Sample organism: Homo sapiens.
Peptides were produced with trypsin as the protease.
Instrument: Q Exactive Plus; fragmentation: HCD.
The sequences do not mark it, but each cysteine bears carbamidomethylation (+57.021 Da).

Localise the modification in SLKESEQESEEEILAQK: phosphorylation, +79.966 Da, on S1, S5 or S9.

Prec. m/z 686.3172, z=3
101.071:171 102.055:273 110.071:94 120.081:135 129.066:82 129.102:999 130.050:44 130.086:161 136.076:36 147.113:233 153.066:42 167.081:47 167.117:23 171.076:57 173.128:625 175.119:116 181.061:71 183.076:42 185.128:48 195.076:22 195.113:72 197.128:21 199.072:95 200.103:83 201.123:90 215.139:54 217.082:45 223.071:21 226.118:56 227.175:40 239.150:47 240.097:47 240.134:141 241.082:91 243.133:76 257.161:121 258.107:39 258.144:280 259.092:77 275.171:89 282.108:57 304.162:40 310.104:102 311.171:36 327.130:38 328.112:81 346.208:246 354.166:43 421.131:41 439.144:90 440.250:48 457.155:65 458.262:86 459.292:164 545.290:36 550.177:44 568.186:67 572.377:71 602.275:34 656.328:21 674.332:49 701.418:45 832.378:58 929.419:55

S9 is the modified position, so the peptide reads SLKESEQES[Phospho]EEEILAQK. Looking at b_5 at 545.290 and b_6 at 674.332, the match is with S9, not with S5. A modification at S9 accounts for b_2 at 201.123, b_4 at 458.262 and b_6 at 674.332, whereas one at S1 does not.

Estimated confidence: confident, 99%
Peak identities: 101.071: imm. Q, 102.055: imm. E, 129.102: y_1-18, 130.086: y_1-17, 147.113: y_1, 173.128: a_2, 201.123: b_2, 257.161: y_2-18, 258.144: y_2-17, 275.171: y_2, 346.208: y_3, 440.250: b_4-18, 458.262: b_4, 459.292: y_4, 545.290: b_5, 572.377: y_5, 656.328: b_6-18, 674.332: b_6, 701.418: y_6